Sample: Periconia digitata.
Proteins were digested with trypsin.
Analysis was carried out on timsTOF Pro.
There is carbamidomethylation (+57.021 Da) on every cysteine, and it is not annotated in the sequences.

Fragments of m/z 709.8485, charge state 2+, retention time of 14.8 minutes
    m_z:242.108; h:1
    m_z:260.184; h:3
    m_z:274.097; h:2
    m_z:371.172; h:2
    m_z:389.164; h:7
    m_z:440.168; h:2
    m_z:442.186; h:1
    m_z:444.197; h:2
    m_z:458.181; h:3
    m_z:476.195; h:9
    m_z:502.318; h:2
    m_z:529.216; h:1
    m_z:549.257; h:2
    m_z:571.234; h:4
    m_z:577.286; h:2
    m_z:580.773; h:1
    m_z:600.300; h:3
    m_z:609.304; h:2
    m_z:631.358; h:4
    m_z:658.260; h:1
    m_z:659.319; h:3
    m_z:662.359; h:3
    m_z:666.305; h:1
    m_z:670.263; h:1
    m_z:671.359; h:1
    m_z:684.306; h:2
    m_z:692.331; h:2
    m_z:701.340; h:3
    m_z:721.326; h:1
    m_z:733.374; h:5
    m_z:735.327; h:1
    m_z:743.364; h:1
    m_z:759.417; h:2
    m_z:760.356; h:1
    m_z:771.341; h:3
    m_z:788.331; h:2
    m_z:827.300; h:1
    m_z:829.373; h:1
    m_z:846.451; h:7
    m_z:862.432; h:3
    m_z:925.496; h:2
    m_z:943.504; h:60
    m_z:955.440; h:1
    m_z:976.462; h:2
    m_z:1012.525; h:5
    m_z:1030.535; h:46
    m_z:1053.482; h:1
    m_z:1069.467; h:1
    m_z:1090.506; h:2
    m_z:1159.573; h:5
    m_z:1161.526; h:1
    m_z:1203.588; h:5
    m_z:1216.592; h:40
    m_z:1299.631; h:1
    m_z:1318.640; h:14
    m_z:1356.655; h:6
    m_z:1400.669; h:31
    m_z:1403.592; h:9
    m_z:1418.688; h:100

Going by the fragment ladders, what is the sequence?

The precursor ion (m/z 709.8485, charge 2+) has a neutral mass of 1417.682 Da.

The y ladder begins at 19.018 (water plus a proton) and is read from the C-terminus:
y(n) 502.318: +483.300 = an open gap
y(n) 631.358: +129.040 = E
y(n) 759.417: +128.059 = Q
y(n) 846.451: +87.034 = S
y(n) 943.504: +97.053 = P
y(n) 1030.535: +87.031 = S
y(n) 1159.573: +129.038 = E
y(n) 1216.592: +57.019 = G
Remainder from the last y ion to MH+: 202.10 = tentatively T + T

The b ladder begins at 1.007 (a proton) and is read from the N-terminus:
b(n) 389.164: +388.157 = an open gap
b(n) 476.195: +87.031 = S
b(n) 788.331: +312.136 = an open gap

Together the steps give [gap 202.10]GESPSQE[gap 483.300], with each open stretch written as its mass.

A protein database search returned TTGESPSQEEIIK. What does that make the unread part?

- TT: calculated 202.095, observed 202.10
- EIIK: calculated 483.306, observed 483.300
Its calculated mass is 1417.694 Da, and the precursor gives 1417.682.

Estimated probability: 99%
Ion assignments: parent = 1418.69, y8 = 943.50, y9 = 1030.54, y11 = 1216.59, b5 = 476.20, b4 = 389.16, y7 = 846.45, y10 = 1159.57, y9-H2O = 1012.53, y5 = 631.36, int. PSQEE = 571.23, b5-H2O = 458.18, parent-NH3++ = 701.34, y12++ = 659.32, y8-H2O = 925.50, y6 = 759.42, b8 = 788.33, y4 = 502.32, y12-H2O = 1299.63, int. PSQE = 442.19, b3-H2O = 242.11